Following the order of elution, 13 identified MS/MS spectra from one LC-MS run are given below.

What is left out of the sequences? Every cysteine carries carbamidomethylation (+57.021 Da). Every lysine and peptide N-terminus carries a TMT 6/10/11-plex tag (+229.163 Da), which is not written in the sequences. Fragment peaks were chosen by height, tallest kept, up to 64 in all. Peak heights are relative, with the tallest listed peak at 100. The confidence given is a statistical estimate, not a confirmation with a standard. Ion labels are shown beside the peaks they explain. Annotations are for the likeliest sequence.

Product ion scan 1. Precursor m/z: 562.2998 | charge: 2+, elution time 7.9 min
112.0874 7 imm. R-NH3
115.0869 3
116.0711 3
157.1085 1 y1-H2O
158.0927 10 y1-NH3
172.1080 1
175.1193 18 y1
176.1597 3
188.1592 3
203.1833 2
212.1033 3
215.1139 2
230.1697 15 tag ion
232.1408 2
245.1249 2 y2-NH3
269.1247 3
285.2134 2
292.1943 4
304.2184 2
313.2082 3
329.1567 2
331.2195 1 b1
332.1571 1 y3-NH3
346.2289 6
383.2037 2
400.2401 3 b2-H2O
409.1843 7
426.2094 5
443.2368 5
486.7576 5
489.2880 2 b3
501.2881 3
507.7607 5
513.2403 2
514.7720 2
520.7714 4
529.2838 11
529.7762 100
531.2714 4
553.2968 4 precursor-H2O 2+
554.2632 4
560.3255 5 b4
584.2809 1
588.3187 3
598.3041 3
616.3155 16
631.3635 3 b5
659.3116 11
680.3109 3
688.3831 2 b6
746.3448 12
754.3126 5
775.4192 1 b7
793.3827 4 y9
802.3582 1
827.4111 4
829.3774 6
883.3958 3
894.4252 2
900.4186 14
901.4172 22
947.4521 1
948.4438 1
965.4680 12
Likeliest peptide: TSAAAGSSSR (confidence 90%)
Chemical formula: C41[13C]4H79N14[15N]O18 | Precursor error: +1.6 ppm | Bond coverage: 7 of 9 | Order taken from the database: S2-A3

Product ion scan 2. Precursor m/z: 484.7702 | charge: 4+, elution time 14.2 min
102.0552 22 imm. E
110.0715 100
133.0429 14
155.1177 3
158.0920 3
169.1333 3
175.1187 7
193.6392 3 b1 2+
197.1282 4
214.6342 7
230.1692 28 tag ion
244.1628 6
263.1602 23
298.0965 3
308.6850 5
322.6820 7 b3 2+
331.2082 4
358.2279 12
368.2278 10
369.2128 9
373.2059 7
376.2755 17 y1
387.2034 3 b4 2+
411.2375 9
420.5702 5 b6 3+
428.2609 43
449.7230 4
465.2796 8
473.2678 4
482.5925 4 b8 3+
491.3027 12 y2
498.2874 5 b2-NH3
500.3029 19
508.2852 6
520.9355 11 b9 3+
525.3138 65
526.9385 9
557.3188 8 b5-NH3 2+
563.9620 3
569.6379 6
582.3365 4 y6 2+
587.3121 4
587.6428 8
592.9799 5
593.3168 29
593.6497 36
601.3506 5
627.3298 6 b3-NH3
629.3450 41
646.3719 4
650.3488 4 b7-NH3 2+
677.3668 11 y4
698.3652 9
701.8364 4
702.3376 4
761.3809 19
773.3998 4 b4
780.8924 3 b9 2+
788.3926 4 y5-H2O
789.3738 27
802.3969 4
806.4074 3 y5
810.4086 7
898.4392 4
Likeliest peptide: REEEKEGEDK (confidence 99%)
Chemical formula: C73[13C]12H141N18[15N]3O29 | Precursor error: -0.0 ppm | Bond coverage: 7 of 9 | Order taken from the database: G7-E8

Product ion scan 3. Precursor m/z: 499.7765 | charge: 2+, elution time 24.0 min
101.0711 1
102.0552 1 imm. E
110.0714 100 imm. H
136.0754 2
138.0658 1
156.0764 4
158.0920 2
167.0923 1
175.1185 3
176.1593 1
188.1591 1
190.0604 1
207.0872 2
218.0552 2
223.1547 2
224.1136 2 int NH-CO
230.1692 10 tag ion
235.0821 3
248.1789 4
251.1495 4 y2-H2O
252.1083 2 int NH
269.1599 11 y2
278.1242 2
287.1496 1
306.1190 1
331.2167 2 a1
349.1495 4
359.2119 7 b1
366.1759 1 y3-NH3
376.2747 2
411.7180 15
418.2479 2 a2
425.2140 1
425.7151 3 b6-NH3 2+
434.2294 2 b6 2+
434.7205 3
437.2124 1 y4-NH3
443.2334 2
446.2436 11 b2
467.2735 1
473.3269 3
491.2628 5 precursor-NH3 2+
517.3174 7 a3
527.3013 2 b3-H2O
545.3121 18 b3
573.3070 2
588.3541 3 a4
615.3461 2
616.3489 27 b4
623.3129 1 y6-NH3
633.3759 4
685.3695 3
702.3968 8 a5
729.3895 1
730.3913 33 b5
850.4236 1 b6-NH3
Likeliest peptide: ESVANHL (confidence 99%)
Chemical formula: C40[13C]4H72N11[15N]O14 | Precursor error: -1.1 ppm | Bond coverage: 6 of 6 | Order taken from the database: none

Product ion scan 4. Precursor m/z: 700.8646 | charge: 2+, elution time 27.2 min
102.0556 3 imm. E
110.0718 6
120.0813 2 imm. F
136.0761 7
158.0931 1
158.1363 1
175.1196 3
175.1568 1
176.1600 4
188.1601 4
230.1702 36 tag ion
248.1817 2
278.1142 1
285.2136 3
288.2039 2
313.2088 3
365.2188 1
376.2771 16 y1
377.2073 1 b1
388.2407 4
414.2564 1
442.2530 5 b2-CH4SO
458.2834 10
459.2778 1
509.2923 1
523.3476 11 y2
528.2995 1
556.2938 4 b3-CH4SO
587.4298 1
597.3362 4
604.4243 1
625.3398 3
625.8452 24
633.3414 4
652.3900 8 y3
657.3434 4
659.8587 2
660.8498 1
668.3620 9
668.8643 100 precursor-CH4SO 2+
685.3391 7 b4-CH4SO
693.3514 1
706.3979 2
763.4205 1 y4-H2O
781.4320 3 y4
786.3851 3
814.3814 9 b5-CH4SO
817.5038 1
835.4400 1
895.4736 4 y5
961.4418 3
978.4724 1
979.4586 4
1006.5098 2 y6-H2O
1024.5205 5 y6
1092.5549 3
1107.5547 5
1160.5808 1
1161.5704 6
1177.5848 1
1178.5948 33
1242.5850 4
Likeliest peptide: M(+15.99)ENEEFK (confidence 90%)
Chemical formula: C55[13C]8H99N11[15N]2O20S | Precursor error: +6.2 ppm | Bond coverage: 6 of 6 | Order taken from the database: none

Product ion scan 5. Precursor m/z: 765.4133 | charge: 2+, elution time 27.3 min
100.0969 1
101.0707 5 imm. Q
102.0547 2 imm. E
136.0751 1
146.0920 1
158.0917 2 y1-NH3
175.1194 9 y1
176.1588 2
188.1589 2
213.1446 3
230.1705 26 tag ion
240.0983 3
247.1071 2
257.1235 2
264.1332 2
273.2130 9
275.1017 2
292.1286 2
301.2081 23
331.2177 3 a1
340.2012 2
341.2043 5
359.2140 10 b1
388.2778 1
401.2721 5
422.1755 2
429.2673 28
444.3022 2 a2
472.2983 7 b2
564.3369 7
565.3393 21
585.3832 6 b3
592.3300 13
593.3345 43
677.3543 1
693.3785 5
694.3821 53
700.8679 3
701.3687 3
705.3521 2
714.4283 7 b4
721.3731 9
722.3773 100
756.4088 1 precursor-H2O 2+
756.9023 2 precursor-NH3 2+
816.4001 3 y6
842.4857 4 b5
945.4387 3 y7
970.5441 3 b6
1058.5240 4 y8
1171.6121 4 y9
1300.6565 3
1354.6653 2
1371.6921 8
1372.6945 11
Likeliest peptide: EILEQQQQER (confidence 90%)
Chemical formula: C61[13C]4H109N18[15N]O23 | Precursor error: +4.7 ppm | Bond coverage: 7 of 9 | Order taken from the database: Q7-E9

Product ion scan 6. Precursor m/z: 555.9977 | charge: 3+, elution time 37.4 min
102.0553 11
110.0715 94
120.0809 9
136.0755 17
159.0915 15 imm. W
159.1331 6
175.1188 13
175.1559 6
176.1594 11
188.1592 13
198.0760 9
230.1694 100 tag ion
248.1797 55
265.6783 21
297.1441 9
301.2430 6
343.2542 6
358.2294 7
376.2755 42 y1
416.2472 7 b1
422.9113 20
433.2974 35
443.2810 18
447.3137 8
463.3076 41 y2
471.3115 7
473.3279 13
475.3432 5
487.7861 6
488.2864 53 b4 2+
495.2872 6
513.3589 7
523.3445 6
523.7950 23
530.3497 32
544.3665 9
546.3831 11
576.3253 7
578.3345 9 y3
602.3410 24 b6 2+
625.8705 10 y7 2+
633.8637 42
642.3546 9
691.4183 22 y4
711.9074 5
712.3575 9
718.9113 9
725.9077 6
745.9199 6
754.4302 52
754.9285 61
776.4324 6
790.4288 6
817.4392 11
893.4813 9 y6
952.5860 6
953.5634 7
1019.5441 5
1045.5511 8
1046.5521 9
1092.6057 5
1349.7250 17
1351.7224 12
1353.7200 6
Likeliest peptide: WKSDLDSK (confidence 99%)
Chemical formula: C67[13C]12H127N14[15N]3O21 | Precursor error: +0.4 ppm | Bond coverage: 6 of 7 | Order taken from the database: S3-D4

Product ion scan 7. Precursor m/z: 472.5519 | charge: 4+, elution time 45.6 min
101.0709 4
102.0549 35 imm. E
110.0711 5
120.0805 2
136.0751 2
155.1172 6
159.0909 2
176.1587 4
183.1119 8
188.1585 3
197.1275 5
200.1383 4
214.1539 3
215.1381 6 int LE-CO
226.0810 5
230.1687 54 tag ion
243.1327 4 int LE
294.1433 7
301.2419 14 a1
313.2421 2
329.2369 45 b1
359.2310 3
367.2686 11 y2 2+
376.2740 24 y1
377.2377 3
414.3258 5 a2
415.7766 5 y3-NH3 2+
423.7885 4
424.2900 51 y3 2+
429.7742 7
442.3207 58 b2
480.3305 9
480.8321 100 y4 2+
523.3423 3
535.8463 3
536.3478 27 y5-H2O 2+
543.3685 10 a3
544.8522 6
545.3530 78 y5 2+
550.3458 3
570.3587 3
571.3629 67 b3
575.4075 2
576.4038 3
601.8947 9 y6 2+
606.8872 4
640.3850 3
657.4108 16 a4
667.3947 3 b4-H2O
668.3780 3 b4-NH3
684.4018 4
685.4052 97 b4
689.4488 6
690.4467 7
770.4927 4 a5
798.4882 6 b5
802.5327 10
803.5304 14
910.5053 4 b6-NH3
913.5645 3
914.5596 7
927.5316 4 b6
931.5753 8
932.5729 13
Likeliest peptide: VLENIELNKK (confidence 99%)
Chemical formula: C77[13C]12H154N17[15N]3O23 | Precursor error: -1.3 ppm | Bond coverage: 9 of 9 | Order taken from the database: none

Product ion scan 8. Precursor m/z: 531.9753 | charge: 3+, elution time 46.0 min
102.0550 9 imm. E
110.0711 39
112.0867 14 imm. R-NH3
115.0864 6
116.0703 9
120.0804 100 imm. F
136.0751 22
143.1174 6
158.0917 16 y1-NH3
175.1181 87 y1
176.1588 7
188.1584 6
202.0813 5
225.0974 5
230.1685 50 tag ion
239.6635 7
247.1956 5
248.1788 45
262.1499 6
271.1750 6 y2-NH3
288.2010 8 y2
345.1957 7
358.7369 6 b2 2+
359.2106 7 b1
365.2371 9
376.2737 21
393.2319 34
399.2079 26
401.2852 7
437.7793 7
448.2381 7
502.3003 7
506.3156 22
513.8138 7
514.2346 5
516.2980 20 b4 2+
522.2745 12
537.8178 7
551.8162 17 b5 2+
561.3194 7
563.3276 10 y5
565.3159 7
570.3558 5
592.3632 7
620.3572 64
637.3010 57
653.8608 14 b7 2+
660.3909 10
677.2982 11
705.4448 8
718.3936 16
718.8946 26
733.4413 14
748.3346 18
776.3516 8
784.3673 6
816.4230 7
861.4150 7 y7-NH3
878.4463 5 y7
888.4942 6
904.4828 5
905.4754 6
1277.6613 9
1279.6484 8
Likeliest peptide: EKWEAFGLR (confidence 99%)
Chemical formula: C69[13C]8H118N16[15N]2O18 | Precursor error: -2.5 ppm | Bond coverage: 6 of 8 | Order taken from the database: W3-E4, F6-G7

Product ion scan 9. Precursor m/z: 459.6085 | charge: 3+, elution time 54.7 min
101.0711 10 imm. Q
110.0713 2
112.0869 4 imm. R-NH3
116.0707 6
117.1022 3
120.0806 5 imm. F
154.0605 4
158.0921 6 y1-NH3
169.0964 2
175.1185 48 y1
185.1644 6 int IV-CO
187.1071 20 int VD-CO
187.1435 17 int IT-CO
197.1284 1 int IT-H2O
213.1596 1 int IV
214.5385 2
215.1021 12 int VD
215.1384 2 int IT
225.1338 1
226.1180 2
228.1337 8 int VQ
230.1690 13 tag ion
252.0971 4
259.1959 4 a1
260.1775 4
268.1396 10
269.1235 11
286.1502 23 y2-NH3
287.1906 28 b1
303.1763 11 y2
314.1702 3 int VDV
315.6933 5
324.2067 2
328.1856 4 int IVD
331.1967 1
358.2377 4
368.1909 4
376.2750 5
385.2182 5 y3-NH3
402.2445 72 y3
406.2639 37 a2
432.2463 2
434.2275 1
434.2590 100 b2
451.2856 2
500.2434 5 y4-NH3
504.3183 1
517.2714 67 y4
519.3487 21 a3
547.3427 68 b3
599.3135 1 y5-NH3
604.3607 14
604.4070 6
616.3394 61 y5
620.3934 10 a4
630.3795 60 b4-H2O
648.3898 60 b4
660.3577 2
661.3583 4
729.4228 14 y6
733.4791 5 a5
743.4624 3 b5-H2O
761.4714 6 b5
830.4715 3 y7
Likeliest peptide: GFITIVDVQR (confidence 99%)
Chemical formula: C60[13C]4H106N15[15N]O17 | Precursor error: +0.7 ppm | Bond coverage: 9 of 9 | Order taken from the database: none

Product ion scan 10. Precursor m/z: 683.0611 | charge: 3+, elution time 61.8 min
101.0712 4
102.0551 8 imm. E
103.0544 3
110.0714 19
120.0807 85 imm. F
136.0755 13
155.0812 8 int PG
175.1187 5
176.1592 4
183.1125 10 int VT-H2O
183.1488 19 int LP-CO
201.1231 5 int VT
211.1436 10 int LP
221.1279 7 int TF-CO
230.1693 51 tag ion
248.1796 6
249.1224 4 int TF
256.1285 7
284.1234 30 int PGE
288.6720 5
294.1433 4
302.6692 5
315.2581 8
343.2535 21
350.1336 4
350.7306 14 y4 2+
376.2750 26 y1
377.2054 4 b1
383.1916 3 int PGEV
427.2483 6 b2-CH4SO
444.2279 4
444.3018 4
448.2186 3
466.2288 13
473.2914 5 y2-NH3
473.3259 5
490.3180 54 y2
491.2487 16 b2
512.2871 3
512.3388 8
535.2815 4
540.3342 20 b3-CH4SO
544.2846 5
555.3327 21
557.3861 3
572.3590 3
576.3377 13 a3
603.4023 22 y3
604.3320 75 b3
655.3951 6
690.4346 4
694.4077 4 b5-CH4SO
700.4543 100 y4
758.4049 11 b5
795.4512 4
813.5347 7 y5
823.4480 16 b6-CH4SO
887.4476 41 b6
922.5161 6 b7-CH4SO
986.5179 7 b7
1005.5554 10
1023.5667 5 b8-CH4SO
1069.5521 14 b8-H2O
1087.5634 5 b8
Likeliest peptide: M(+15.99)NLPGEVTFLPLNK (confidence 99%)
Chemical formula: C88[13C]8H157N19[15N]2O25S | Precursor error: +1.2 ppm | Bond coverage: 12 of 13 | Order taken from the database: P4-G5

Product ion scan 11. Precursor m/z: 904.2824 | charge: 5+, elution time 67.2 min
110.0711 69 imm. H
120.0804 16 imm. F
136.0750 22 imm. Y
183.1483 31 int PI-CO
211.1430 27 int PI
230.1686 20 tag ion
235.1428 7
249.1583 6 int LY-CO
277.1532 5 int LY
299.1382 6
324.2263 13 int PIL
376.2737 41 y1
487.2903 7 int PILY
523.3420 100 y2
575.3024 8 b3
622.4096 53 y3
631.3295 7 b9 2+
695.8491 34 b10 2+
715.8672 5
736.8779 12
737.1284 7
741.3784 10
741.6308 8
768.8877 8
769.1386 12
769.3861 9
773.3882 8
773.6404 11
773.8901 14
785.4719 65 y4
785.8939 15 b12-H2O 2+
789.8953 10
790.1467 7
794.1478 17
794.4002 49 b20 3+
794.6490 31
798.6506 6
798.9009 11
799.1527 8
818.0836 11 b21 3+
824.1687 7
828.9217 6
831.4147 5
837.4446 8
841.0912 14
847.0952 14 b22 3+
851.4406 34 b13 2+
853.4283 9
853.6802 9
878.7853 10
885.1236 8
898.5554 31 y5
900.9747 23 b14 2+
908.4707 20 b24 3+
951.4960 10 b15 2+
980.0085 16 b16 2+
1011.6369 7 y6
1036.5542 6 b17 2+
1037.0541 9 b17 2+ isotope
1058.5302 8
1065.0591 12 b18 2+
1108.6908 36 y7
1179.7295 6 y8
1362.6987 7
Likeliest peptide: VMDRPGNYVEPTIVTGLGHDASIAHTETFAPILYVFK (confidence 99%)
Chemical formula: C202[13C]8H324N48[15N]2O58S | Precursor error: -2.5 ppm | Bond coverage: 21 of 36 | Order taken from the database: V1-D3, R4-V9, P11-I13, H19-D20, I23-A24, H25-F29

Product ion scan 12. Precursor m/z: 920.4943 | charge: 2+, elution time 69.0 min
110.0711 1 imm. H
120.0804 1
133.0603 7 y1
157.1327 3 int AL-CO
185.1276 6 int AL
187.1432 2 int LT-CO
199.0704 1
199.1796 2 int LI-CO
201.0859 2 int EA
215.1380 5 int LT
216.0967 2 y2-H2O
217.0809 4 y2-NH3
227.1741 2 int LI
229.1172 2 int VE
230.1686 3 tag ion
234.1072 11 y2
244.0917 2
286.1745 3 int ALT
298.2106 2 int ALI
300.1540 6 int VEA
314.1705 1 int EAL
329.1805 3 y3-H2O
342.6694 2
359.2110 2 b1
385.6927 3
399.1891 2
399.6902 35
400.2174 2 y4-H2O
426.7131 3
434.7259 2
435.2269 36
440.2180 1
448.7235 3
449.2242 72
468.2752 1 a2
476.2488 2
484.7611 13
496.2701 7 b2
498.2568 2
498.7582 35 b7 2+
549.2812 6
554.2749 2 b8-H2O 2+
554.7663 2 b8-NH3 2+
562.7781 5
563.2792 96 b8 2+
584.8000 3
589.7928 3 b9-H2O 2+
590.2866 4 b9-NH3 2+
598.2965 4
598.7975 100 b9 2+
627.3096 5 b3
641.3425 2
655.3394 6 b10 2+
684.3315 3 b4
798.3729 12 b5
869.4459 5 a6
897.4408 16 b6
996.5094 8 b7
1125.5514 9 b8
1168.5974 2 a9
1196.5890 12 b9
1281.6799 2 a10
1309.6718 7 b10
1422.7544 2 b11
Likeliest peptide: EHMGNVVEALIALTN (confidence 99%)
Chemical formula: C77[13C]4H135N20[15N]O25S | Precursor error: -1.2 ppm | Bond coverage: 13 of 14 | Order taken from the database: A12-L13

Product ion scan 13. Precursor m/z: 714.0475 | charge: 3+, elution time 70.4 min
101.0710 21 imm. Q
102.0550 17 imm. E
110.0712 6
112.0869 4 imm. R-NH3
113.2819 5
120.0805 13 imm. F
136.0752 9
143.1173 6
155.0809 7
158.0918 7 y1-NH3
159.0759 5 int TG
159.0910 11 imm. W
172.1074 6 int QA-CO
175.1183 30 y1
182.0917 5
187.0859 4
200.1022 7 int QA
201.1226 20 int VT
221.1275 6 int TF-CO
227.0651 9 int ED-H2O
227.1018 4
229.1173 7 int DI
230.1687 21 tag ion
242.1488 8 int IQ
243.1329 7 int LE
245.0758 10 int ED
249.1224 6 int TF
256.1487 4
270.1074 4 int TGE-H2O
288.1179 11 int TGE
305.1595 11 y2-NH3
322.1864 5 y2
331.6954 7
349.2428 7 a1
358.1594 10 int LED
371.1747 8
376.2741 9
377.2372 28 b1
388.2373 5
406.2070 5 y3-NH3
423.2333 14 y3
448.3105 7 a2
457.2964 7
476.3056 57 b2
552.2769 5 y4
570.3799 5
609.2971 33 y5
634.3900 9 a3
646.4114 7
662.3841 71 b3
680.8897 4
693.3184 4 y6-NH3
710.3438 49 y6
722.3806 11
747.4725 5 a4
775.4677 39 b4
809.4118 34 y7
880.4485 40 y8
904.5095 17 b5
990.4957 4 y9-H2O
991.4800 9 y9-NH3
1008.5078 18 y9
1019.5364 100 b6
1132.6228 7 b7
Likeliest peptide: FVWLEDIQAVTGETFR (confidence 99%)
Chemical formula: C97[13C]4H151N22[15N]O28 | Precursor error: +0.2 ppm | Bond coverage: 15 of 15 | Order taken from the database: none

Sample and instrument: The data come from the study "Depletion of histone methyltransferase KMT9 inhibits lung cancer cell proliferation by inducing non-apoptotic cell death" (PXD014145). Sample organism: Homo sapiens. Cleaved with trypsin. Instrument: Q Exactive (fragmentation by HCD).